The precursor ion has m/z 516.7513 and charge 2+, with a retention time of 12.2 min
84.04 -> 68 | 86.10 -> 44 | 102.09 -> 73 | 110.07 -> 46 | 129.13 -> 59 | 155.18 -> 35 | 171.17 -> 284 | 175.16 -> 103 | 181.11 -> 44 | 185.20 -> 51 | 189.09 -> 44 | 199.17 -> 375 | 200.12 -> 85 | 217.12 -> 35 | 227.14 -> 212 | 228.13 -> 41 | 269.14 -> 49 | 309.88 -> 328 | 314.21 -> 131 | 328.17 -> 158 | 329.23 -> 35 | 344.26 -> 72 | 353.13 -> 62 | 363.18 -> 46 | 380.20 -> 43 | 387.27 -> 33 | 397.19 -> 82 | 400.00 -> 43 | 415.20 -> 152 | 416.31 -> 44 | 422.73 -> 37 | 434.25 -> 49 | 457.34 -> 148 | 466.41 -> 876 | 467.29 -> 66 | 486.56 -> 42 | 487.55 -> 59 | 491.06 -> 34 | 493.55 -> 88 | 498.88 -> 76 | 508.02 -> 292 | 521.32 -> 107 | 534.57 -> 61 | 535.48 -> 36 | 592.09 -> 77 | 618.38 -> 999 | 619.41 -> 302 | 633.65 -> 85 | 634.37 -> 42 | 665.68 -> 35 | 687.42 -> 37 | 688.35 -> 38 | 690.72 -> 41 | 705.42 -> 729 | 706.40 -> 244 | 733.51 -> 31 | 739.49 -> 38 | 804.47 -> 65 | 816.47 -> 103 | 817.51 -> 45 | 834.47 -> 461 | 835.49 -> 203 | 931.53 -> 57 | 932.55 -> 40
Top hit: TPESPSASTR
How sure: 99%
Close rivals: none
Calculated mass: 1031.4884 Da; Matched intensity: 74%; Bond coverage: 8 of 9; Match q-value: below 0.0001; Protein's organism: Toxoplasma gondii
Ions assigned:
84.04 -> 68 (unknown) | 86.10 -> 44 (unknown) | 102.09 -> 73 (unknown) | 110.07 -> 46 (unknown) | 129.13 -> 59 (unknown) | 155.18 -> 35 (unknown) | 171.17 -> 284 (a2) | 175.16 -> 103 (y1) | 181.11 -> 44 (b2-H2O) | 185.20 -> 51 (unknown) | 189.09 -> 44 (unknown) | 199.17 -> 375 (b2) | 200.12 -> 85 (unknown) | 217.12 -> 35 (unknown) | 227.14 -> 212 (unknown) | 228.13 -> 41 (unknown) | 269.14 -> 49 (unknown) | 309.88 -> 328 (y6^2+) | 314.21 -> 131 (unknown) | 328.17 -> 158 (b3) | 329.23 -> 35 (unknown) | 344.26 -> 72 (unknown) | 353.13 -> 62 (unknown) | 363.18 -> 46 (y3) | 380.20 -> 43 (unknown) | 387.27 -> 33 (a4) | 397.19 -> 82 (b4-H2O) | 400.00 -> 43 (unknown) | 415.20 -> 152 (b4) | 416.31 -> 44 (unknown) | 422.73 -> 37 (unknown) | 434.25 -> 49 (y4) | 457.34 -> 148 (y9-H2O^2+) | 466.41 -> 876 (y9^2+) | 467.29 -> 66 (unknown) | 486.56 -> 42 (unknown) | 487.55 -> 59 (unknown) | 491.06 -> 34 (unknown) | 493.55 -> 88 (unknown) | 498.88 -> 76 (unknown) | 508.02 -> 292 (precursor-H2O^2+) | 521.32 -> 107 (y5) | 534.57 -> 61 (unknown) | 535.48 -> 36 (unknown) | 592.09 -> 77 (unknown) | 618.38 -> 999 (y6) | 619.41 -> 302 (y6 isotope) | 633.65 -> 85 (unknown) | 634.37 -> 42 (unknown) | 665.68 -> 35 (unknown) | 687.42 -> 37 (y7-H2O) | 688.35 -> 38 (y7-NH3) | 690.72 -> 41 (unknown) | 705.42 -> 729 (y7) | 706.40 -> 244 (y7 isotope) | 733.51 -> 31 (unknown) | 739.49 -> 38 (unknown) | 804.47 -> 65 (unknown) | 816.47 -> 103 (y8-H2O) | 817.51 -> 45 (unknown) | 834.47 -> 461 (y8) | 835.49 -> 203 (y8 isotope) | 931.53 -> 57 (y9) | 932.55 -> 40 (y9 isotope)

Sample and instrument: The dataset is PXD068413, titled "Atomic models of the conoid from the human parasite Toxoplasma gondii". Organism: Toxoplasma gondii. Protease used: trypsin. The instrument was Orbitrap Eclipse. Fragment masses are of low resolution, good to about 0.5 m/z.